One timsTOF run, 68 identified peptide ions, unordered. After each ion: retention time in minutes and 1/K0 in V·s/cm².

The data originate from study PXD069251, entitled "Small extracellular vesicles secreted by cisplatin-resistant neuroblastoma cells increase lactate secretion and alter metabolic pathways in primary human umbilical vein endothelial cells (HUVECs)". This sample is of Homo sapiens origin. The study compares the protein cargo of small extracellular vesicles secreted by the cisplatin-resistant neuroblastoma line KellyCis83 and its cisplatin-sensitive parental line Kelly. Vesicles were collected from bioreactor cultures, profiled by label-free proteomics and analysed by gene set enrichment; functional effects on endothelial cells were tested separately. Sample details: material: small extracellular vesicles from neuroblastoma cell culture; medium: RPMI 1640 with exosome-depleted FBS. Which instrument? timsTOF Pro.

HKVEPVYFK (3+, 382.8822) RT 12.2 min; 1/K0 = 0.764
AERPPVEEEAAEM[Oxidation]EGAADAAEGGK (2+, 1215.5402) RT 20.3 min; 1/K0 = 1.211
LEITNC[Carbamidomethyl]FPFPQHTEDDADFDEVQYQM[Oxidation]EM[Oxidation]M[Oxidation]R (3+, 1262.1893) RT 42.6 min; 1/K0 = 1.095
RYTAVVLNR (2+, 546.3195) RT 14.5 min; 1/K0 = 0.895
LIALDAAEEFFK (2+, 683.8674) RT 52.5 min; 1/K0 = 0.976
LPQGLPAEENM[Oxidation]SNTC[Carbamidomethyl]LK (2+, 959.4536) RT 25.4 min; 1/K0 = 1.136
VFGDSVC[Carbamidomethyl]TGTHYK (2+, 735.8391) RT 16.7 min; 1/K0 = 1.055
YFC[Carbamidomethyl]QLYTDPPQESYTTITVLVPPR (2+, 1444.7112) RT 49.5 min; 1/K0 = 1.387
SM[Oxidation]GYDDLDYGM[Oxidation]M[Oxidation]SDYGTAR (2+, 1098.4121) RT 26.0 min; 1/K0 = 1.169
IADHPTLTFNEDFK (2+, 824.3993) RT 30.6 min; 1/K0 = 1.071
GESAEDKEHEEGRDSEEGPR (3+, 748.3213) RT 7.6 min; 1/K0 = 0.904
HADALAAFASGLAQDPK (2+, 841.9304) RT 35.6 min; 1/K0 = 1.128
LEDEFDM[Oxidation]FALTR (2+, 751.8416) RT 39.9 min; 1/K0 = 1.012
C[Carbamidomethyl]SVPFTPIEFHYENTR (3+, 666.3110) RT 36.9 min; 1/K0 = 0.932
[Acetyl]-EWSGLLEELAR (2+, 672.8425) RT 57.0 min; 1/K0 = 0.956
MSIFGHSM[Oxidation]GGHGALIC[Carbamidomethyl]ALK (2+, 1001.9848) RT 30.9 min; 1/K0 = 1.220
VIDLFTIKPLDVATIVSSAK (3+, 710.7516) RT 56.5 min; 1/K0 = 0.963
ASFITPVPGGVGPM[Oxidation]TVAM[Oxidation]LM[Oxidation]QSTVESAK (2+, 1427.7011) RT 46.2 min; 1/K0 = 1.391
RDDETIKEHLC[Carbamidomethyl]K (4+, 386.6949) RT 10.2 min; 1/K0 = 0.732
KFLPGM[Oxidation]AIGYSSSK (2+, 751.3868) RT 21.7 min; 1/K0 = 1.012
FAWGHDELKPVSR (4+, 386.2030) RT 22.7 min; 1/K0 = 0.762
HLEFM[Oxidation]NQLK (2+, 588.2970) RT 17.6 min; 1/K0 = 0.914
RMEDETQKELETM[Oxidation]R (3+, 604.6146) RT 12.3 min; 1/K0 = 0.867
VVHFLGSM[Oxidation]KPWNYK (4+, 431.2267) RT 24.5 min; 1/K0 = 0.775
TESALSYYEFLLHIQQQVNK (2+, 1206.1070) RT 51.0 min; 1/K0 = 1.325
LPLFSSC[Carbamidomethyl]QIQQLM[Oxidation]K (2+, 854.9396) RT 39.5 min; 1/K0 = 1.080
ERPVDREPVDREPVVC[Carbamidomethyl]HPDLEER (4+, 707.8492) RT 18.2 min; 1/K0 = 0.916
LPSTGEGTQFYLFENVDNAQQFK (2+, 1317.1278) RT 46.6 min; 1/K0 = 1.293
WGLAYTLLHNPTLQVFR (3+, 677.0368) RT 51.7 min; 1/K0 = 0.870
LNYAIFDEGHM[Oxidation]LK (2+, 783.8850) RT 30.9 min; 1/K0 = 1.101
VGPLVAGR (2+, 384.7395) RT 23.6 min; 1/K0 = 0.755
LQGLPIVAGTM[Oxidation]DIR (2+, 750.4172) RT 37.7 min; 1/K0 = 1.043
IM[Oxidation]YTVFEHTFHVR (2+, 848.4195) RT 30.8 min; 1/K0 = 1.138
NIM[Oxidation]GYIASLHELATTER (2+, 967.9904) RT 40.2 min; 1/K0 = 1.227
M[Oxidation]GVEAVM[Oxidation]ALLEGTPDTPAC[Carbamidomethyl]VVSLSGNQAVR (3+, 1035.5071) RT 50.3 min; 1/K0 = 1.073
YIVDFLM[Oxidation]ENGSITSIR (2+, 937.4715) RT 47.2 min; 1/K0 = 1.137
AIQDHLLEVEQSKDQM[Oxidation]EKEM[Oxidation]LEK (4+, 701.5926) RT 23.3 min; 1/K0 = 0.904
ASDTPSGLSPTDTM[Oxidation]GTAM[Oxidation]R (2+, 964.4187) RT 17.9 min; 1/K0 = 1.114
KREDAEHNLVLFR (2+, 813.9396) RT 19.0 min; 1/K0 = 1.044
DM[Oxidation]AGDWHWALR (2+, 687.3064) RT 32.7 min; 1/K0 = 0.991
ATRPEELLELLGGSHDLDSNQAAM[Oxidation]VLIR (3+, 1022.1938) RT 48.4 min; 1/K0 = 1.069
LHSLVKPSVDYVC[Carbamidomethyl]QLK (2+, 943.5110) RT 27.1 min; 1/K0 = 1.172
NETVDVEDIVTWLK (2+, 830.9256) RT 54.3 min; 1/K0 = 1.069
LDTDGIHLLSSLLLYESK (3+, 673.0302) RT 56.0 min; 1/K0 = 0.877
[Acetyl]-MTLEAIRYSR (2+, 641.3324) RT 33.4 min; 1/K0 = 0.966
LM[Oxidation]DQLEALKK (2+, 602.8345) RT 17.7 min; 1/K0 = 0.932
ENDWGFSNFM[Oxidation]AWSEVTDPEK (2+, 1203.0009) RT 50.5 min; 1/K0 = 1.261
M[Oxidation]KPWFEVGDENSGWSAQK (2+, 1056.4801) RT 32.7 min; 1/K0 = 1.169
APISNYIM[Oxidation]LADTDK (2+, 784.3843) RT 34.9 min; 1/K0 = 1.045
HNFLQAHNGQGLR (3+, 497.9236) RT 12.9 min; 1/K0 = 0.813
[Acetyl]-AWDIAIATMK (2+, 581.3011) RT 45.0 min; 1/K0 = 0.913
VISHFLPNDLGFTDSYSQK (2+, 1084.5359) RT 39.3 min; 1/K0 = 1.220
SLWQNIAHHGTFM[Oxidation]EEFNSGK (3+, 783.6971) RT 32.4 min; 1/K0 = 0.983
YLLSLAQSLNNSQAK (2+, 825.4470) RT 37.5 min; 1/K0 = 1.137
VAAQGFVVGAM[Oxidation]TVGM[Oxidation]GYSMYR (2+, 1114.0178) RT 38.2 min; 1/K0 = 1.362
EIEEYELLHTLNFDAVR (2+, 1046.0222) RT 47.2 min; 1/K0 = 1.234
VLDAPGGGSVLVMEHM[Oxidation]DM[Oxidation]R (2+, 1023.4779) RT 28.9 min; 1/K0 = 1.305
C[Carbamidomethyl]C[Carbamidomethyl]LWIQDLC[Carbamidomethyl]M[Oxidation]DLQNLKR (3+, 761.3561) RT 50.6 min; 1/K0 = 0.950
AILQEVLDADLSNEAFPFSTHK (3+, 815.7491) RT 53.4 min; 1/K0 = 1.021
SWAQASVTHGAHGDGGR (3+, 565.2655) RT 10.4 min; 1/K0 = 0.856
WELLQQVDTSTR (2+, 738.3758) RT 36.4 min; 1/K0 = 0.981
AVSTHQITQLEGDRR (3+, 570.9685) RT 14.9 min; 1/K0 = 0.827
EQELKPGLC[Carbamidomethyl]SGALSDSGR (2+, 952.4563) RT 21.6 min; 1/K0 = 1.132
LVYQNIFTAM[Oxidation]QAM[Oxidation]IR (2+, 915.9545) RT 38.9 min; 1/K0 = 1.131
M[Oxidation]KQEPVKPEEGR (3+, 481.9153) RT 8.7 min; 1/K0 = 0.835
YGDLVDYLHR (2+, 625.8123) RT 30.8 min; 1/K0 = 0.955
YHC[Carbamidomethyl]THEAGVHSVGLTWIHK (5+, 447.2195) RT 18.9 min; 1/K0 = 0.780
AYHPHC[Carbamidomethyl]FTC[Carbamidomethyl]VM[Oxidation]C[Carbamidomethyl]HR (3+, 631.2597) RT 10.5 min; 1/K0 = 0.884